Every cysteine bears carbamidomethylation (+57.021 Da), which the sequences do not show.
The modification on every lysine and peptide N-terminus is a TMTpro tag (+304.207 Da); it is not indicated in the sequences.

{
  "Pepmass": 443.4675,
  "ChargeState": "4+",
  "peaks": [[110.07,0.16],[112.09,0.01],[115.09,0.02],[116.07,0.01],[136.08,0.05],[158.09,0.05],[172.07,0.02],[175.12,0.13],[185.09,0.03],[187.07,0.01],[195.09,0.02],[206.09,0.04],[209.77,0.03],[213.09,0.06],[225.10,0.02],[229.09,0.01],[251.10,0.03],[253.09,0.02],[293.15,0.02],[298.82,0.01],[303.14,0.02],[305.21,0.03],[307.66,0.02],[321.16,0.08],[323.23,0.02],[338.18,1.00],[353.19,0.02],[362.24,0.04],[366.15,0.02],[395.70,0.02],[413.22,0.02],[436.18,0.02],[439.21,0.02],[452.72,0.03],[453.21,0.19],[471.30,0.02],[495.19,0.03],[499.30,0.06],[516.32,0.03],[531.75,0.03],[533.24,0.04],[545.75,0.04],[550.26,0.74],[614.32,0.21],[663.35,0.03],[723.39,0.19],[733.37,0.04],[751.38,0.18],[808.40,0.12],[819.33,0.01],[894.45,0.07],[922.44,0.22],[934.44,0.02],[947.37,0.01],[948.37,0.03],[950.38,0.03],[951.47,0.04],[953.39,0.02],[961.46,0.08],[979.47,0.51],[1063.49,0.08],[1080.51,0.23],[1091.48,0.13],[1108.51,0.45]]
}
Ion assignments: y1 +R 175.12 | y2 +Y 338.18 | y3 +D 453.21 | y4 +P 550.26 | y5 +L 663.35 | b1 +G 362.24 | b2 +H 499.30 | b3 +D 614.32 | b3++ 307.66 | b4 +H 751.38 | b5 +G 808.40 | b6 +N 922.44 | b7 +G 979.47 | b8 +E 1108.51 | y1-NH3 158.09 | y2-NH3 321.16 | y3-NH3 436.18 | y4-NH3 533.24 | b4-H2O 733.37 | b5-H2O++ 395.70 | b6-H2O++ 452.72 | b7-H2O 961.46 | b8-NH3 1091.48 | b8-H2O++ 545.75 | a2 471.30 | a4 723.39 | a6 894.45 | a7 951.47 | a8 1080.51 | prec-NH3++++ 439.21 | GN internal 172.07 | PD-CO internal 185.09 | GE internal 187.07 | HG internal 195.09 | PD internal 213.09 | HD-CO internal 225.10 | GNG internal 229.09 | HD internal 253.09 | HGNG internal 366.15 | imm. H 110.07 | imm. R-NH3 112.09 | imm. Y 136.08 | intact tag 305.21
ID: GHDHGNGELPDYR [confident, 99%]
PTMs: only the fixed ones
Chemical formula: C69[13C]7H112N22[15N]2O25
Calculated monoisotopic mass: 1769.8406 Da
Mass error: +0.2 ppm
Intensity explained: 91%
Bonds covered: 12 of 12
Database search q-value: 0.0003
From protein: NADH dehydrogenase [ubiquinone] 1 beta subcomplex subunit 3 (NDUFB3, A0A9F2KVY0)
Position in protein: 2-14

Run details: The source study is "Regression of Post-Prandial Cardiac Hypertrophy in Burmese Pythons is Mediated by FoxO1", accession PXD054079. In terms of species, the sample is from Python bivittatus. Experimental condition: material: heart ventricle tissue; mixed: pooled feeding timepoints (TMT multiplex). The protease used was trypsin. Measured on Q Exactive HF-X. Fragment m/z values are singly charged equivalents where a charge could be assigned, and as recorded otherwise.